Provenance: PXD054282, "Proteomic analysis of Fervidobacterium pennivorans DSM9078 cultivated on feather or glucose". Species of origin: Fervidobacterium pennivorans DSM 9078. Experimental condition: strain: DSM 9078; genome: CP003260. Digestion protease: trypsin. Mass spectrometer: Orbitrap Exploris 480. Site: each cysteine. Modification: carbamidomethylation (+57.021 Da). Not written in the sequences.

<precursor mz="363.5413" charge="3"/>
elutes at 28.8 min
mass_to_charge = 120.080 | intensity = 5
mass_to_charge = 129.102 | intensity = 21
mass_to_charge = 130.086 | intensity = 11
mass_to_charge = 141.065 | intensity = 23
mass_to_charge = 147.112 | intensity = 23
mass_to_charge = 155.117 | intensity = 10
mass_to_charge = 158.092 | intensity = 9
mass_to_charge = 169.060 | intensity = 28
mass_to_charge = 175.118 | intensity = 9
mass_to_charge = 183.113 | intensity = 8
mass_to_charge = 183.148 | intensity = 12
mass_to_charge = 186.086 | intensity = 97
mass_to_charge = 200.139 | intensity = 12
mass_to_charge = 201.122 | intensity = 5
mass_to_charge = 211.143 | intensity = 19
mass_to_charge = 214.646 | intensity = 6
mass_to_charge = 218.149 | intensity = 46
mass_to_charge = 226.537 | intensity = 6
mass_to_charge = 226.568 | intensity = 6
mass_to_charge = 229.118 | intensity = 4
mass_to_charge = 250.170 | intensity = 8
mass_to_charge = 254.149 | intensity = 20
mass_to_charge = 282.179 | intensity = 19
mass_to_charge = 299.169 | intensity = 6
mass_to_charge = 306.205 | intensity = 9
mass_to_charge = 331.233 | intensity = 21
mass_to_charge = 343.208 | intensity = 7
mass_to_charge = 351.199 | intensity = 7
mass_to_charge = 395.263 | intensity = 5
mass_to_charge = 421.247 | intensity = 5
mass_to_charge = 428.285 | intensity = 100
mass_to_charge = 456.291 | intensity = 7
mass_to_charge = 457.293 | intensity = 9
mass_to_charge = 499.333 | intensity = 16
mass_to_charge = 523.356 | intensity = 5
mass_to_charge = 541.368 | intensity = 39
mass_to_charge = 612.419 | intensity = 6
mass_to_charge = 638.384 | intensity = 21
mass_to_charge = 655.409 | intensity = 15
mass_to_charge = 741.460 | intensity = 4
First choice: M(ox)TVELPVKR, 90%
Elemental formula: C47H85N13O14S; Precursor error: -3.6 ppm; Backbone bonds with an ion: 4 of 8; Organism: Fervidobacterium pennivorans
Ion assignments: 175.118 y1, 499.333 y4, 250.170 y4^2, 612.419 y5, 741.460 y6, 158.092 y1-NH3